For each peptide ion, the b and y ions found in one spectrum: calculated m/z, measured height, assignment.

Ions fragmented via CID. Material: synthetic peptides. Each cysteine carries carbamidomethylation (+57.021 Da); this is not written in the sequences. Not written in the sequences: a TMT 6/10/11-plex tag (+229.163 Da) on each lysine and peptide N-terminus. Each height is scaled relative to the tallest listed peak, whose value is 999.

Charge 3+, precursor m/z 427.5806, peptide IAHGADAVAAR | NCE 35
{159.10, 10} [y3(2+)]
{175.12, 150} [y1]
{244.15, 60} [y5(2+)]
{246.16, 80} [y2]
{276.18, 539} [b3(2+)]
{301.67, 30} [y6(2+)]
{304.69, 629} [b4(2+)]
{317.19, 380} [y3]
{337.19, 20} [y7(2+)]
{340.21, 490} [b5(2+)]
{343.25, 50} [b1]
{365.70, 80} [y8(2+)]
{397.72, 929} [b6(2+)]
{414.29, 589} [b2]
{416.26, 999} [y4]
{433.24, 160} [b7(2+)]
{434.23, 110} [y9(2+)]
{469.74, 80} [y10(2+)]
{482.77, 200} [b8(2+)]
{487.30, 420} [y5]
{518.29, 330} [b9(2+)]
{551.35, 200} [b3]
{553.81, 40} [b10(2+)]
{602.33, 380} [y6]
{608.37, 30} [b4]
{673.36, 120} [y7]
{679.41, 40} [b5]
{730.38, 340} [y8]

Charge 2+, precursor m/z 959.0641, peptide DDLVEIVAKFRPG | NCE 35
{329.19, 20} [y3]
{345.20, 100} [b1]
{460.22, 599} [b2]
{476.26, 60} [y4]
{558.86, 20} [y8(2+)]
{573.31, 270} [b3]
{623.38, 30} [y9(2+)]
{672.38, 260} [b4]
{721.44, 120} [b9(2+)]
{729.46, 420} [y11(2+)]
{786.97, 230} [y12(2+)]
{794.97, 100} [b10(2+)]
{801.42, 460} [b5]
{833.52, 150} [y5]
{873.02, 999} [b11(2+)]
{904.56, 300} [y6]
{914.50, 240} [b6]
{921.55, 20} [b12(2+)]
{1003.62, 320} [y7]
{1013.57, 160} [b7]
{1084.61, 80} [b8]
{1116.71, 320} [y8]
{1245.75, 340} [y9]
{1344.82, 170} [y10]
{1441.87, 70} [b9]
{1457.90, 260} [y11]
{1572.93, 90} [y12]
{1588.94, 30} [b10]
{1745.04, 30} [b11]

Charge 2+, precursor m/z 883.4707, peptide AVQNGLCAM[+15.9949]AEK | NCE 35
{301.21, 478} [b1]
{376.28, 829} [y1]
{400.28, 733} [b2]
{477.73, 53} [y6(2+)]
{505.32, 351} [y2]
{528.33, 701} [b3]
{534.27, 42} [y7(2+)]
{576.36, 542} [y3]
{619.81, 32} [y9(2+)]
{642.38, 627} [b4]
{683.84, 96} [y10(2+)]
{699.40, 383} [b5]
{723.39, 191} [y4]
{733.37, 42} [y11(2+)]
{794.43, 319} [y5]
{812.48, 999} [b6]
{954.46, 468} [y6]
{972.51, 500} [b7]
{1043.55, 531} [b8]
{1067.54, 106} [y7]
{1124.56, 393} [y8]
{1190.59, 170} [b9]
{1238.61, 361} [y9]
{1261.62, 138} [b10]
{1366.67, 276} [y10]
{1390.67, 414} [b11]
{1465.73, 191} [y11]

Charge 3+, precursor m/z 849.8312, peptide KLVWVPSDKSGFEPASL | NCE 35
{294.22, 20} [b1(2+)]
{350.76, 60} [b2(2+)]
{387.22, 100} [y4]
{400.29, 140} [b3(2+)]
{493.33, 350} [b4(2+)]
{516.27, 30} [y5]
{542.87, 340} [b5(2+)]
{587.43, 40} [b1]
{591.39, 10} [b6(2+)]
{634.91, 30} [b7(2+)]
{640.34, 10} [y10(2+)]
{663.33, 30} [y6]
{683.86, 20} [y11(2+)]
{692.42, 200} [b8(2+)]
{700.51, 50} [b2]
{720.36, 10} [y7]
{732.38, 150} [y12(2+)]
{781.92, 30} [y13(2+)]
{799.58, 110} [b3]
{807.39, 40} [y8]
{871.05, 50} [b9(2+)]
{874.96, 10} [y14(2+)]
{914.57, 40} [b10(2+)]
{943.08, 50} [b11(2+)]
{981.03, 10} [y16(2+)]
{985.66, 90} [b4]
{1016.61, 210} [b12(2+)]
{1081.13, 999} [b13(2+)]
{1084.73, 190} [b5]
{1129.66, 20} [b14(2+)]
{1164.65, 120} [y9]
{1366.71, 10} [y11]
{1383.84, 30} [b8]
{1463.76, 170} [y12]
{1562.83, 20} [y13]
{1748.91, 10} [y14]